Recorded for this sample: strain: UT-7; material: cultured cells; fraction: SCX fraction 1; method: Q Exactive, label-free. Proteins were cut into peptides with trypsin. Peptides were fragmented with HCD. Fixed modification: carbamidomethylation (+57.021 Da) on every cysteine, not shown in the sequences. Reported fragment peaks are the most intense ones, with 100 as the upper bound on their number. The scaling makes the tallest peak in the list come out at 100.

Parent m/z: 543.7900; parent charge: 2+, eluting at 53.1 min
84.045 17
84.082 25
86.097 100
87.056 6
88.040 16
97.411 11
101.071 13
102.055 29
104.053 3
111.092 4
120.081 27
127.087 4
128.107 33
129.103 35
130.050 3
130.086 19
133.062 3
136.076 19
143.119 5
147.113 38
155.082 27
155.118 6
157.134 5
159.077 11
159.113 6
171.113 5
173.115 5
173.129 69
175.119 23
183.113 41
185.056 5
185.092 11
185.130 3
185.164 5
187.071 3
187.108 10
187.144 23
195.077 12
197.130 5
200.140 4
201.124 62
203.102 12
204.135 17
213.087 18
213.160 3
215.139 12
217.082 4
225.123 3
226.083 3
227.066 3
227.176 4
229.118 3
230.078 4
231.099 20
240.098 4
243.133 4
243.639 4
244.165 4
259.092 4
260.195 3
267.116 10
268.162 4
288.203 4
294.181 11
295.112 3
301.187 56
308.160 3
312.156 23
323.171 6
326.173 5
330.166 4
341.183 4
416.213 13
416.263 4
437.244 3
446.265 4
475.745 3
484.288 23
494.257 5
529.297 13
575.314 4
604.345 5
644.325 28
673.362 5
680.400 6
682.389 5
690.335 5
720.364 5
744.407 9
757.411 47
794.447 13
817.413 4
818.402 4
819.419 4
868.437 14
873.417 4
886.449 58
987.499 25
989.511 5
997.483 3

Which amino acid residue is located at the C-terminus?
That is lysine (K).

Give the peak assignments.
147.113,y1 +K
244.165,y2 +P
301.187,y3 +G
416.213,y4 +D
529.297,y5 +L
644.325,y6 +D
757.411,y7 +L
886.449,y8 +Q[Deamidated]
987.499,y9 +T
494.257,y9^2
201.124,b2 +VT
330.166,b3 +Q[Deamidated]
129.103,y1-H2O
130.086,y1-NH3
868.437,y8-H2O
183.113,b2-H2O
312.156,b3-H2O
173.129,a2
127.087,internal GP-CO
155.082,internal GP
203.102,internal TQ[Deamidated]-CO
213.087,internal TQ[Deamidated]-H2O
215.139,internal Q[Deamidated]L-CO
229.118,internal LD
231.099,internal TQ[Deamidated]
243.133,internal Q[Deamidated]L
84.082,K-NH3 immonium
86.097,L/I immonium
88.040,D immonium

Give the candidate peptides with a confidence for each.
VTQ[Deamidated]LDLDGPK, 99%

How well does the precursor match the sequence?
theoretical_mz=543.7875; error=+4.6 ppm.

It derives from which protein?
28 kDa heat- and acid-stable phosphoprotein (PDAP1, Q13442), residues 96 to 105.

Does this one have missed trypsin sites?
Missed cleavages: none.